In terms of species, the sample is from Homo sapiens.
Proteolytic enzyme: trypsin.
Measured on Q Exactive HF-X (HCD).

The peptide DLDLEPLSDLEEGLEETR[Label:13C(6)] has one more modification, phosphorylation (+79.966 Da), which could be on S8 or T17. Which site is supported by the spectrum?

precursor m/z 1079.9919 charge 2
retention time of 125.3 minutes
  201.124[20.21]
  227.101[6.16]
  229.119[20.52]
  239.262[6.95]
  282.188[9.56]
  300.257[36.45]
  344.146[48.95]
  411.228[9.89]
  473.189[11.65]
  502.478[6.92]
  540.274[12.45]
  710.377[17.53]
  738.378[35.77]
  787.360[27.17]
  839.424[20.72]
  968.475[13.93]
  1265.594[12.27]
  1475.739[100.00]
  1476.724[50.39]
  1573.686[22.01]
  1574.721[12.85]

The ion evidence from y6 at 710.377, y7 at 839.424 and y8 at 968.475 matches a modified S8 and not a modification on T17. The modification is placed on S8, which gives DLDLEPLS[Phospho]DLEEGLEETR[Label:13C(6)].

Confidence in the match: high
Ion assignments: 201.124 a2, 227.101 int EP, 229.119 b2, 282.188 y2, 344.146 b3, 411.228 y3, 540.274 y4, 710.377 y6, 738.378 y13-H3PO4²⁺, 787.360 y13²⁺, 839.424 y7, 968.475 y8, 1265.594 y11-H3PO4, 1475.739 y13-H3PO4